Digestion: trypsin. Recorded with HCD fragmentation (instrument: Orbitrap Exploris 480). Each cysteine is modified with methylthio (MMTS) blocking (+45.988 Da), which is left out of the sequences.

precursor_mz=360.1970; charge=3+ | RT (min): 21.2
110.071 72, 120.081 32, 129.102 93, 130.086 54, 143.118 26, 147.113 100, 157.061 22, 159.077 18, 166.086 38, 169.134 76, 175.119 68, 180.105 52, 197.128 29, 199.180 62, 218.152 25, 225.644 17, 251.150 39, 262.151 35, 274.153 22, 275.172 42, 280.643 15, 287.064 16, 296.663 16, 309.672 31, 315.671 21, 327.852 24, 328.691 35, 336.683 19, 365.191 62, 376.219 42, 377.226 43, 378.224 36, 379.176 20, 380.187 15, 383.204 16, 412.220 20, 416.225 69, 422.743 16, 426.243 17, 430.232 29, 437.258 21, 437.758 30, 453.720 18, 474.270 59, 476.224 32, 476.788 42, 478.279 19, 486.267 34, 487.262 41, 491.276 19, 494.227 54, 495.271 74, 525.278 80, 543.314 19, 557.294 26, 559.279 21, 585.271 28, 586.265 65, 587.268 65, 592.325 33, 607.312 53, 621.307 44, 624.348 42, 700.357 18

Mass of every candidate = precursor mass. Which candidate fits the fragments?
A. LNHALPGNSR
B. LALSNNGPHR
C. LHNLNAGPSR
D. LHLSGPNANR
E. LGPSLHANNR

C, that is, LHNLNAGPSR.

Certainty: 0.99
Peak annotations: {"imm. H": 110.071, "y1": 175.119, "y3^2": 180.105, "b2": 251.150, "y2": 262.151, "b5^2": 296.663, "b3": 365.191, "y4": 416.225, "b4": 478.279, "y5": 487.262, "b5": 592.325}